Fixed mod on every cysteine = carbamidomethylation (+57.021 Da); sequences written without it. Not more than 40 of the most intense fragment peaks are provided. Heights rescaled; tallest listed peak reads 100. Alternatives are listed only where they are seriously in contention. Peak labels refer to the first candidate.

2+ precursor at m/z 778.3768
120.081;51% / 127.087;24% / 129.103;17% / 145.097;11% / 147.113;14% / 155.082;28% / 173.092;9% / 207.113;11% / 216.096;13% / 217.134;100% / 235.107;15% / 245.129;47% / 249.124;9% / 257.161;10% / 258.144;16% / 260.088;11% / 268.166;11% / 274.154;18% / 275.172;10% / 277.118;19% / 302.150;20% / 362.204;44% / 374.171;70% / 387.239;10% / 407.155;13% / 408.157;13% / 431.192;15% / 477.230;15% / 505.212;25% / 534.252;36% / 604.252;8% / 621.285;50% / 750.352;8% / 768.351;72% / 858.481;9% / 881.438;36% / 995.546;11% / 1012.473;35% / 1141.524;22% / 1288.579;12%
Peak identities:
ion	m/z
y1	147.113
y2	275.172
y3	362.204
y4	477.230
y5	534.252
y6	621.285
y7	768.351
y8	881.438
y9	1012.473
y10	1141.524
y11	1288.579
b3	268.166
y1-H2O	129.103
y2-H2O	257.161
y2-NH3	258.144
y6-NH3	604.252
int. GP-CO	127.087
int. GP	155.082
int. FS-CO	207.113
int. PF-CO	217.134
int. FS	235.107
int. PF	245.129
int. FE-CO	249.124
int. SGD	260.088
int. FE	277.118
int. GPF	302.150
int. PFE	374.171
int. FSGD	407.155
int. FEM	408.157
int. GPFE	431.192
int. PFEM	505.212
immonium F	120.081
Peptide: LGPFEMIFSGDSQK
Confidence: 99%
Molecular formula: C70H106N16O22S | Monoisotopic mass: 1554.7388 Da | Precursor mass error: +0.1 ppm | Share of listed intensity explained: 91% | Cleavages seen: 11 of 13 | Source protein: Glutamate decarboxylase (gadB, B4EWN7) | Protein's organism: Proteus mirabilis | Observed mass: 1554.739 Da | Residues whose order the peaks leave open: L1-P3

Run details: The study covers Candida albicans and Proteus mirabilis HI4320. Experimental condition: strain: HI4320; medium: KBM cell culture medium; treatment: none (unconditioned medium); time: 5 h. For digestion, trypsin was used. Spectra from Q Exactive HF.